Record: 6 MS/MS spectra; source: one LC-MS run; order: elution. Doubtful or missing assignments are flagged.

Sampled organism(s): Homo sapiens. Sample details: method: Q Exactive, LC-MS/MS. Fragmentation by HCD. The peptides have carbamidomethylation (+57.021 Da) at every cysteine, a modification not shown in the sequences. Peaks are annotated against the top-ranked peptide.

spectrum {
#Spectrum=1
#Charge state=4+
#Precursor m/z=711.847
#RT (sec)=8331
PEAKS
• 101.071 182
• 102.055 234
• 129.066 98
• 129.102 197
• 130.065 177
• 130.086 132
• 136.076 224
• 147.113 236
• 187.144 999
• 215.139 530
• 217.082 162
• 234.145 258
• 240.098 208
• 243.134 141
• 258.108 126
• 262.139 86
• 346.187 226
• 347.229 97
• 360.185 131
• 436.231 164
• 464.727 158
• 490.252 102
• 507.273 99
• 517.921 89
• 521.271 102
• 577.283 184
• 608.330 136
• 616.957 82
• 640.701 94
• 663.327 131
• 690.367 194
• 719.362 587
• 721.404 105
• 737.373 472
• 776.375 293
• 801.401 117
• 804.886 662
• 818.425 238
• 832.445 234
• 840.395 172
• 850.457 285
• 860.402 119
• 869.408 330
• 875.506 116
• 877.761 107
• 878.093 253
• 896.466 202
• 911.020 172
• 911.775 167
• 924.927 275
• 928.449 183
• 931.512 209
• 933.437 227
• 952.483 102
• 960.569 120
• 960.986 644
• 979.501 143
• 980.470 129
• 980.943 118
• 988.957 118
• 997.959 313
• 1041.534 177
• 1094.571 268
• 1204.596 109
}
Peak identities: 147.113 -> y1 | 234.145 -> y2 | 347.229 -> y3 | 663.327 -> y10(2+) | 776.375 -> y12(2+) | 517.921 -> y12(3+) | 804.886 -> y13(2+) | 869.408 -> y14(2+) | 933.437 -> y15(2+) | 997.959 -> y16(2+) | 737.373 -> b6 | 850.457 -> b7 | 979.501 -> b8 | 490.252 -> b8(2+) | 129.102 -> y1-H2O | 130.086 -> y1-NH3 | 860.402 -> y14-H2O(2+) | 924.927 -> y15-NH3(2+) | 988.957 -> y16-H2O(2+) | 436.231 -> b4-H2O | 719.362 -> b6-H2O | 360.185 -> b6-H2O(2+) | 832.445 -> b7-H2O | 102.055 -> a1 | 240.098 -> internal EQ-H2O | 243.134 -> internal IE | 258.108 -> internal EQ | 608.330 -> internal PRAPW | 101.071 -> Imm-Q | 136.076 -> Imm-Y
First choice: EPRAPWIEQEGPEYWDRETQISK (90%)
Likely also present: TLEGERNQIYIQLSEVDK/3 at m/z 712.37, with 215.139 -> b2 | 262.139 -> y2 | 577.283 -> y5 | 690.367 -> y6 | 818.425 -> y7 | 928.449 -> b8 | 931.512 -> y8 | 1041.534 -> b9 | 1094.571 -> y9 | 1204.596 -> b10

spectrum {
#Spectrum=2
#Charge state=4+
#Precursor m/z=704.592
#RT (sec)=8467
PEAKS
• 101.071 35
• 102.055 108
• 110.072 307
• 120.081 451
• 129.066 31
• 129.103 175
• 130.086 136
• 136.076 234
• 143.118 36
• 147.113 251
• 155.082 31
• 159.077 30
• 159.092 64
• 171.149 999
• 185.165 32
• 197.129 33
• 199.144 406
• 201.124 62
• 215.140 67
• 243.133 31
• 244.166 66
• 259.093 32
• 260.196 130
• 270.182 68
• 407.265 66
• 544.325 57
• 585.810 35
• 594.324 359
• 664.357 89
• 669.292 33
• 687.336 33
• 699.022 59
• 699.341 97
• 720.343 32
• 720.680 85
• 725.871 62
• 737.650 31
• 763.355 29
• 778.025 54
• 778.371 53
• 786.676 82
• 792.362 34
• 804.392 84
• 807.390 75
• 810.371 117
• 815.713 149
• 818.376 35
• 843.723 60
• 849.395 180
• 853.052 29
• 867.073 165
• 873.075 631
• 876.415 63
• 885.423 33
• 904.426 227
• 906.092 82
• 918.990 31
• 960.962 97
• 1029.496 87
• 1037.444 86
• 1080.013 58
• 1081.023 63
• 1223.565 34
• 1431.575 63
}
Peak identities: 147.113 -> y1 | 260.196 -> y2 | 407.265 -> y3 | 544.325 -> y4 | 594.324 -> y9(2+) | 904.426 -> y15(2+) | 960.962 -> y16(2+) | 1029.496 -> y17(2+) | 1080.013 -> y18(2+) | 720.343 -> y18(3+) | 815.713 -> y21(3+) | 849.395 -> y22(3+) | 873.075 -> y23(3+) | 906.092 -> y24(3+) | 199.144 -> b2 | 270.182 -> b3 | 129.103 -> y1-H2O | 130.086 -> y1-NH3 | 585.810 -> y9-NH3(2+) | 171.149 -> a2 | 101.071 -> Imm-Q | 102.055 -> Imm-E | 110.072 -> Imm-H | 120.081 -> Imm-F
First choice: VVATNGDTHLGGEDFDQRVMEHFIK (99%)

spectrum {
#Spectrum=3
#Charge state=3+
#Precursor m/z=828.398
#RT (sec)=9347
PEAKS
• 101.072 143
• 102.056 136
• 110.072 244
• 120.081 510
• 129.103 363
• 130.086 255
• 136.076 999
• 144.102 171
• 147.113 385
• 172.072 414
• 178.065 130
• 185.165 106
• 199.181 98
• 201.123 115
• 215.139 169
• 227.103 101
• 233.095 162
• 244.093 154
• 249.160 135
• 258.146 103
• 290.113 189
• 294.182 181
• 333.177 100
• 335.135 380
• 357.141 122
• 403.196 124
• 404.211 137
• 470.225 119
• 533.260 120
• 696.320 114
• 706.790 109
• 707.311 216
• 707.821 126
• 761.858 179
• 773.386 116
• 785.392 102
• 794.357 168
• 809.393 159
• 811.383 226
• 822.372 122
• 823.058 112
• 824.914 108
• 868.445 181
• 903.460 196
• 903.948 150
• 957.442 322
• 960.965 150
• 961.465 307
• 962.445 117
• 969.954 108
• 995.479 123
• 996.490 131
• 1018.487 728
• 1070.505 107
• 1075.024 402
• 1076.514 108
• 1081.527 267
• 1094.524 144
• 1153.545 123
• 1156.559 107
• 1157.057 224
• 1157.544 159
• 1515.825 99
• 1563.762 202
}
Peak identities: 147.113 -> y1 | 333.177 -> y3 | 404.211 -> y4 | 533.260 -> y5 | 696.320 -> y6 | 809.393 -> y7 | 761.858 -> y13(2+) | 811.383 -> y14(2+) | 903.460 -> y16(2+) | 960.965 -> y17(2+) | 1018.487 -> y18(2+) | 1075.024 -> y19(2+) | 1156.559 -> y20(2+) | 172.072 -> b2 | 335.135 -> b3 | 961.465 -> b9 | 129.103 -> y1-H2O | 130.086 -> y1-NH3 | 258.146 -> y2-H2O | 707.821 -> b13-NH3(2+) | 244.093 -> internal QD | 101.072 -> Imm-Q | 102.056 -> Imm-E | 136.076 -> Imm-Y | 1157.057 -> y20(2+) M+1
First choice: GNYLDDALVRQDAQDLYEAGEK (99%)

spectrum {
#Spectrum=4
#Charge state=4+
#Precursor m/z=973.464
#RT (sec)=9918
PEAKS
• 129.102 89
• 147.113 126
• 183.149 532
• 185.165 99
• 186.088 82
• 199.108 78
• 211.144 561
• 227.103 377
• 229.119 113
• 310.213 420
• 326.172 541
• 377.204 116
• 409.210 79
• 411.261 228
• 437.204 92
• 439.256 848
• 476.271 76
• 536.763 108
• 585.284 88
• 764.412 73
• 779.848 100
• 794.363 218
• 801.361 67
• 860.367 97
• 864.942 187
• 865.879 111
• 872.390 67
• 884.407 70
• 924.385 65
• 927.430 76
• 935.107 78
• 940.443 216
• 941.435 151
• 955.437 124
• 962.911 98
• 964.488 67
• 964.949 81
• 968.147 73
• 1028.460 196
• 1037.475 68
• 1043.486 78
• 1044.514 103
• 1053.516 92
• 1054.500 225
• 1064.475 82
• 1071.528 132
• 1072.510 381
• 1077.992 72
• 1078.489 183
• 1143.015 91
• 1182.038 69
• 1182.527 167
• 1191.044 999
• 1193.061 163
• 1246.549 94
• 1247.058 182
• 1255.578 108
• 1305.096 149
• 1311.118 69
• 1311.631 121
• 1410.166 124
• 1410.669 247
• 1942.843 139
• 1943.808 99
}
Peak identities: 147.113 -> y1 | 377.204 -> y3 | 476.271 -> y4 | 927.430 -> y7 | 1064.475 -> y8 | 779.848 -> y12(2+) | 865.879 -> y14(2+) | 1942.843 -> y16 | 1028.460 -> y17(2+) | 1077.992 -> y18(2+) | 1191.044 -> y20(2+) | 794.363 -> y20(3+) | 1255.578 -> y21(2+) | 1305.096 -> y22(2+) | 1410.166 -> y24(2+) | 940.443 -> y24(3+) | 860.367 -> b8 | 1072.510 -> b10 | 129.102 -> y1-H2O | 962.911 -> y16-H2O(2+) | 1182.038 -> y20-H2O(2+) | 1182.527 -> y20-NH3(2+) | 1246.549 -> y21-H2O(2+) | 1247.058 -> y21-NH3(2+) | 955.437 -> b9-H2O | 1054.500 -> b10-H2O | 1044.514 -> a10 | 310.213 -> internal LVP | 326.172 -> internal VEP | 439.256 -> internal PIVE | 1410.669 -> y24(2+) M+1
First choice: ASICQQN[Deamidated]GLVPIVEPEVIPDGDHDLEHCQYVTEK (65%); ASICQ[Deamidated]QNGLVPIVEPEVIPDGDHDLEHCQYVTEK (5%); ASICQQ[Deamidated]NGLVPIVEPEVIPDGDHDLEHCQYVTEK (5%); ASICQQNGLVPIVEPEVIPDGDHDLEHCQYVTEK as its M+1 isotope (5%)

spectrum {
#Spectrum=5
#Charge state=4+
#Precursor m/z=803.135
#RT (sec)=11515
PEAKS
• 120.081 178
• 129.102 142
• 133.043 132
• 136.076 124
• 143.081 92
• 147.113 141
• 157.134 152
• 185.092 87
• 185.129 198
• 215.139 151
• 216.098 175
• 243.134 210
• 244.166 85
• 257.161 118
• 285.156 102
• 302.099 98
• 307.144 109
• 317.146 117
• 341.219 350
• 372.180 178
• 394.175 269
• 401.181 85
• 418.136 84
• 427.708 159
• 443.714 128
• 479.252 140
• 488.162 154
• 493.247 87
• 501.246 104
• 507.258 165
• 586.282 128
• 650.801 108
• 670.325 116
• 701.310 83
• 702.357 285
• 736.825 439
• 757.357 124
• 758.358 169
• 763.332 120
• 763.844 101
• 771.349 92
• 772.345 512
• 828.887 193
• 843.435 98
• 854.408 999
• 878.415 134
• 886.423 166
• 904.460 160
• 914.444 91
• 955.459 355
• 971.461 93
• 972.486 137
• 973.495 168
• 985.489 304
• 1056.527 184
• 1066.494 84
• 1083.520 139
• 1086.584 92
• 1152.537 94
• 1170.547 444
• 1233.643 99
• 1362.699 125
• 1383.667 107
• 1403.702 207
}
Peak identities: 147.113 -> y1 | 307.144 -> y2 | 394.175 -> y3 | 507.258 -> y4 | 670.325 -> y5 | 757.357 -> y6 | 854.408 -> y7 | 427.708 -> y7(2+) | 955.459 -> y8 | 1083.520 -> y9 | 1170.547 -> y10 | 1383.667 -> y13 | 143.081 -> b2 | 418.136 -> b4 | 758.358 -> b7 | 886.423 -> b8 | 443.714 -> b8(2+) | 985.489 -> b9 | 493.247 -> b9(2+) | 1056.527 -> b10 | 586.282 -> b11(2+) | 650.801 -> b12(2+) | 736.825 -> b14(2+) | 772.345 -> b15(2+) | 828.887 -> b16(2+) | 878.415 -> b17(2+) | 129.102 -> y1-H2O | 1066.494 -> y9-NH3 | 1152.537 -> y10-H2O | 763.332 -> b15-H2O(2+) | 157.134 -> internal IA-CO | 185.092 -> internal PS | 185.129 -> internal IA | 216.098 -> internal SQ | 285.156 -> internal VAGG | 302.099 -> internal DEG | 317.146 -> internal SQT | 341.219 -> internal LVAG | 133.043 -> Imm-C(cam) | 136.076 -> Imm-Y
First choice: AACDIARQVADEGDALVAGGVSQTPSYLSCK (99%)

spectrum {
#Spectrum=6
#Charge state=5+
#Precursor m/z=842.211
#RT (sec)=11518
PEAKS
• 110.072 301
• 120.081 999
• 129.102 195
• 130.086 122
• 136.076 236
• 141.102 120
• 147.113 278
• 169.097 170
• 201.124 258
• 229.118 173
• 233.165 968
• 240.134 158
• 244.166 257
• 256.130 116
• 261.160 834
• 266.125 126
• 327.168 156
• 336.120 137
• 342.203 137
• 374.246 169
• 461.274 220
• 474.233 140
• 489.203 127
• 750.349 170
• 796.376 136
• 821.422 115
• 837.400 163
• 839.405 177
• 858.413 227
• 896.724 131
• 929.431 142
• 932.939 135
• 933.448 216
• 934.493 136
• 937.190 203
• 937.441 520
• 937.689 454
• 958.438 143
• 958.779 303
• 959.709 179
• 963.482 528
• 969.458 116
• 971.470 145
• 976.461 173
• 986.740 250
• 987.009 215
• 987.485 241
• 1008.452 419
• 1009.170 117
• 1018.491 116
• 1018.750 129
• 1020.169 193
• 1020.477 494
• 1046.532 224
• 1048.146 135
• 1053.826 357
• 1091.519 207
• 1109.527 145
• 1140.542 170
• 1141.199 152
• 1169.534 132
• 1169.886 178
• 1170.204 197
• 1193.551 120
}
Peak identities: 147.113 -> y1 | 244.166 -> y2 | 796.376 -> y6 | 266.125 -> y6(3+) | 1008.452 -> y8 | 929.431 -> y24(3+) | 958.438 -> y25(3+) | 1053.826 -> y28(3+) | 1091.519 -> y29(3+) | 1140.542 -> y30(3+) | 1169.534 -> y31(3+) | 261.160 -> b2 | 374.246 -> b3 | 461.274 -> b4 | 934.493 -> b9 | 129.102 -> y1-H2O | 130.086 -> y1-NH3 | 233.165 -> a2 | 141.102 -> internal PA-CO | 169.097 -> internal PA | 201.124 -> internal LS | 229.118 -> internal EV | 240.134 -> internal PAA | 256.130 -> internal SPA | 327.168 -> internal SPAA | 474.233 -> internal PAASF | 110.072 -> Imm-H | 120.081 -> Imm-F | 136.076 -> Imm-Y | 958.779 -> y25(3+) M+1
First choice: FLLSPAASFITGQSVDVDGGRSLYTHSYEVPDHDNWPK as its M+1 isotope (90%)